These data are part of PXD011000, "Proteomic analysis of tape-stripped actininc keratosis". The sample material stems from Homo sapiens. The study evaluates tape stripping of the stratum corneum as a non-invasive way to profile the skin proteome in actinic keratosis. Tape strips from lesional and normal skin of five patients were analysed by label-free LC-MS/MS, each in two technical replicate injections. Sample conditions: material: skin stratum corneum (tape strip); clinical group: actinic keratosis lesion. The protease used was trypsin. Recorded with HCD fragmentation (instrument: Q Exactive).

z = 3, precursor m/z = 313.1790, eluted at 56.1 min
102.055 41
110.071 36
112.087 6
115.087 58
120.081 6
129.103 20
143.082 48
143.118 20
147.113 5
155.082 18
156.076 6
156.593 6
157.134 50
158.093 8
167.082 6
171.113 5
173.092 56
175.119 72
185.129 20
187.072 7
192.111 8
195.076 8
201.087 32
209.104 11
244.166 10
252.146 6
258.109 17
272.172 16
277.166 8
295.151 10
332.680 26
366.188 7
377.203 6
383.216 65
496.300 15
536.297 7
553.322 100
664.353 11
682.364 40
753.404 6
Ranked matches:
1. LAAEGLAHR [very strong, 99%]
Backbone bonds with an ion: 7 of 8 | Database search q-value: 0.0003 | From protein: Protein FAM25A (FAM25A, B3EWG3) | Position in protein: 8-16 | Protein's organism: Homo sapiens | Measured neutral mass: 936.515 Da | Residues the ladder does not order: L1-A2
Labelled peaks: 102.055 -> imm E, 110.071 -> imm H, 112.087 -> imm R-NH3, 115.087 -> int AA-CO, 143.082 -> int AA, 143.118 -> int GL-CO, 156.593 -> y2++, 157.134 -> a2, 158.093 -> y1-NH3, 171.113 -> int GL, 173.092 -> int AE-CO, 175.119 -> y1, 185.129 -> b2, 187.072 -> int EG, 192.111 -> y3++, 201.087 -> int AE, 209.104 -> int AH, 258.109 -> int AEG, 277.166 -> y5++, 295.151 -> y2-NH3, 332.680 -> y6-H2O++, 366.188 -> y3-NH3, 377.203 -> y7++, 383.216 -> y3, 496.300 -> y4, 536.297 -> y5-NH3, 553.322 -> y5, 664.353 -> y6-H2O, 682.364 -> y6, 753.404 -> y7